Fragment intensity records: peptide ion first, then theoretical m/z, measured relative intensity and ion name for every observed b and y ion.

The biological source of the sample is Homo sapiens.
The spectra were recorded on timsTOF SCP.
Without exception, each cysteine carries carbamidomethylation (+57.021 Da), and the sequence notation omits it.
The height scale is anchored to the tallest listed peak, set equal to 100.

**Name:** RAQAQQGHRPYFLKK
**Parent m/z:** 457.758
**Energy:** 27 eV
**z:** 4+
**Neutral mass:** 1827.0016
(275.208,32%)[y2] (356.204,74%)[b3] (388.292,32%)[y3] (427.241,100%)[b4]
(517.274,54%)[b9++] (535.360,51%)[y4] (555.300,50%)[b5] (573.333,54%)[y9++]
(637.362,25%)[y10++] (698.424,47%)[y5] (740.380,26%)[b7]
END

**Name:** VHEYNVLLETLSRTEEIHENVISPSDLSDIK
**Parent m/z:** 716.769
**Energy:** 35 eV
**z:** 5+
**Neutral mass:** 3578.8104
(237.135,77%)[b2] (366.177,52%)[b3] (371.680,93%)[b6++] (375.224,52%)[y3]
(389.203,89%)[y7++] (437.729,100%)[y8++] (462.256,44%)[y4] (481.245,87%)[y9++]
(529.241,56%)[b4] (575.340,75%)[y5] (643.283,62%)[b5] (644.343,6%)[y12++]
(690.367,99%)[y6] (742.352,45%)[b6] (777.394,49%)[y14++] (777.399,73%)[y7]
(828.441,69%)[b14++] (855.436,48%)[b7] (874.452,6%)[y8] (892.963,7%)[b15++]
(961.484,62%)[y9] (968.520,43%)[b8]
END

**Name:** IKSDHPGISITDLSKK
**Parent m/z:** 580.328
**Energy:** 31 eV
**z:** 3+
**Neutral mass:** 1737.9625
(275.208,31%)[y2] (362.240,73%)[y3] (368.193,56%)[b7++] (444.245,31%)[b4]
(446.261,56%)[y8++] (468.251,12%)[b9++] (475.324,67%)[y4] (579.840,44%)[y11++]
(581.304,51%)[b5] (590.351,42%)[y5] (632.830,63%)[b12++] (648.370,51%)[y12++]
(691.398,59%)[y6] (705.883,57%)[y13++] (735.378,19%)[b7] (749.399,100%)[y14++]
(804.483,27%)[y7] (813.446,58%)[y15++] (848.462,24%)[b8] (891.515,41%)[y8]
(935.495,38%)[b9] (1048.579,47%)[b10] (1061.620,33%)[y10] (1158.673,31%)[y11]
(1264.653,52%)[b12] (1377.737,19%)[b13]
END

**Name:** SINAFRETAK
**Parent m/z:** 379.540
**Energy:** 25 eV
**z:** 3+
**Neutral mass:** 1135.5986
(319.198,68%)[y3] (376.208,88%)[y6++] (411.727,100%)[y7++] (448.240,64%)[y4]
(460.235,86%)[b8++] (468.749,26%)[y8++] (525.291,60%)[y9++] (604.341,32%)[y5]
(751.410,37%)[y6] (822.447,45%)[y7] (936.490,25%)[y8]
END

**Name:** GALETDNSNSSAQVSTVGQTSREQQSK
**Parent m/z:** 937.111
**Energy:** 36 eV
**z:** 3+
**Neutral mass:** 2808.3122
(242.150,55%)[b3] (371.193,44%)[b4] (472.240,60%)[b5] (624.321,74%)[y11++]
(788.342,28%)[b8] (831.924,100%)[y15++] (954.474,60%)[y18++] (1011.496,57%)[y19++]
(1112.033,55%)[y21++] (1169.547,65%)[y22++] (1220.071,78%)[y23++]
END

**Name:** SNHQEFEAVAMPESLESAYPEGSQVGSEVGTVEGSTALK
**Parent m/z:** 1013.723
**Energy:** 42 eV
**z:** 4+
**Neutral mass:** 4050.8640
(436.680,100%)[b7++] (519.314,73%)[y5] (557.252,8%)[b10++] (576.335,46%)[y6]
(622.772,28%)[b11++] (743.311,17%)[b6] (905.494,66%)[y9] (962.515,48%)[y10]
(966.481,42%)[y20++] (979.433,7%)[b18++] (1061.584,49%)[y11] (1083.532,78%)[y22++]
(1244.536,43%)[b11]
END

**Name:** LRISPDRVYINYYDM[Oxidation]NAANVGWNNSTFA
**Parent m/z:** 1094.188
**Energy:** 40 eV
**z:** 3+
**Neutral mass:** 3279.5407
(469.283,69%)[b8++] (607.356,57%)[b10++] (653.289,60%)[y6] (664.378,78%)[b11++]
(682.388,54%)[b6] (745.909,99%)[b12++] (827.441,100%)[b13++] (839.368,39%)[y7]
(884.954,66%)[b14++] (896.390,47%)[y8] (958.472,54%)[b15++] (1086.531,43%)[b18++]
(1109.501,36%)[y10] (1180.538,42%)[y11] (1193.086,48%)[b20++] (1472.196,7%)[b25++]
END

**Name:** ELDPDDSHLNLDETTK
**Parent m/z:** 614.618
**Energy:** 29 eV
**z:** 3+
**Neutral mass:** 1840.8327
(478.251,55%)[y4] (593.278,100%)[y5] (694.320,79%)[y12++] (706.362,36%)[y6]
(742.847,68%)[y13++] (800.360,69%)[y14++] (820.405,59%)[y7] (933.489,30%)[y8]
END

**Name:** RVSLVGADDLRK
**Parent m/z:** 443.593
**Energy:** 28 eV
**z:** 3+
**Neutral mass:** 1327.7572
(303.214,78%)[y2] (323.680,25%)[y5++] (343.209,66%)[b3] (359.198,55%)[y6++]
(416.298,56%)[y3] (456.293,100%)[b4] (531.325,75%)[y4] (555.361,92%)[b5]
(612.383,69%)[b6] (646.352,86%)[y5] (683.420,40%)[b7] (717.389,33%)[y6]
(774.410,40%)[y7]
END

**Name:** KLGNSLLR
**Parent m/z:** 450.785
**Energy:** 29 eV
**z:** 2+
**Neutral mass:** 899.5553
(288.203,25%)[y2] (401.287,31%)[y3] (413.251,27%)[b4] (488.319,39%)[y4]
(500.283,24%)[b5] (602.362,43%)[y5] (613.367,37%)[b6] (659.383,100%)[y6]
(772.468,21%)[y7]
END

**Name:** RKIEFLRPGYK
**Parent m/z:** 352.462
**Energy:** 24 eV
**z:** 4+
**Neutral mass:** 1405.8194
(285.203,100%)[b2] (310.176,57%)[y2] (310.679,84%)[y5++] (367.198,52%)[y3]
(367.221,56%)[y6++] (398.287,46%)[b3] (440.756,97%)[y7++] (464.250,77%)[y4]
(527.330,69%)[b4] (549.333,98%)[b9++] (620.352,78%)[y5] (733.436,57%)[y6]
(880.504,29%)[y7]
END

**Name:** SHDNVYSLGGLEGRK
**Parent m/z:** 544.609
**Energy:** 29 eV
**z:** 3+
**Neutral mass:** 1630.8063
(225.098,47%)[b2] (303.214,66%)[y2] (340.125,50%)[b3] (358.654,100%)[b6++]
(358.706,73%)[y7++] (360.235,39%)[y3] (454.168,38%)[b4] (458.764,19%)[y9++]
(489.278,26%)[y4] (540.296,72%)[y10++] (553.237,79%)[b5] (602.362,54%)[y5]
(659.383,28%)[y6] (716.300,41%)[b6] (716.405,52%)[y7] (803.332,18%)[b7]
(829.489,41%)[y8] (916.521,53%)[y9] (1079.584,62%)[y10]
END

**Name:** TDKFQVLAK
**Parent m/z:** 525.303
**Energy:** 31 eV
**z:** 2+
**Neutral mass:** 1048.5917
(331.234,40%)[y3] (345.177,85%)[b3] (430.302,80%)[y4] (558.361,86%)[y5]
(620.304,7%)[b5] (705.429,57%)[y6] (719.372,34%)[b6] (833.524,54%)[y7]
(948.551,100%)[y8]
END